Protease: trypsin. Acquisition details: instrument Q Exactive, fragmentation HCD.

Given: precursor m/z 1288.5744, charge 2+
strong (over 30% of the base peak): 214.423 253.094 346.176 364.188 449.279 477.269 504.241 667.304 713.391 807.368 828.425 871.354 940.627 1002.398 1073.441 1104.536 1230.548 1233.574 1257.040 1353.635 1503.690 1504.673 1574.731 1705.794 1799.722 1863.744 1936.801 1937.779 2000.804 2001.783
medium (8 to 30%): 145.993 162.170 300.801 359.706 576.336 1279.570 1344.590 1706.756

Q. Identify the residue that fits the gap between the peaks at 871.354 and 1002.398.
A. Peak-to-peak difference 131.044; matches methionine (M), residue mass 131.040.

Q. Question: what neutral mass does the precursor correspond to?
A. Subtract 1.00728 from the m/z and multiply the result by 2: 2575.134 Da.

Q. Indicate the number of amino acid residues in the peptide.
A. Number of residues: 23.

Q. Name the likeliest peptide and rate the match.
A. VTYLVHDFEEGGGVAMGM(+15.99)YNQDK
Probability correct: 0.95

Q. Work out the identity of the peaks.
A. 253.09 is int(HD); 346.18 is b3-H2O; 364.19 is b3; 477.27 is b4; 504.24 is y4; 576.34 is b5; 667.30 is y5; 713.39 is b6; 828.43 is b7; 871.35 is y7; 1002.40 is y8; 1073.44 is y9; 1104.54 is b9; 1230.55 is y22-NH3^2; 1233.57 is b10; 1279.57 is precursor-H2O^2; 1503.69 is b14; 1574.73 is b15; 1705.79 is b16; 1863.74 is y17; 1936.80 is y18-CH4SO; 2000.80 is y18

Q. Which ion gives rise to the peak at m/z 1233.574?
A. The m/z 1233.574 peak is b10, meaning the first 10 residues (VTYLVHDFEE), charge 1+.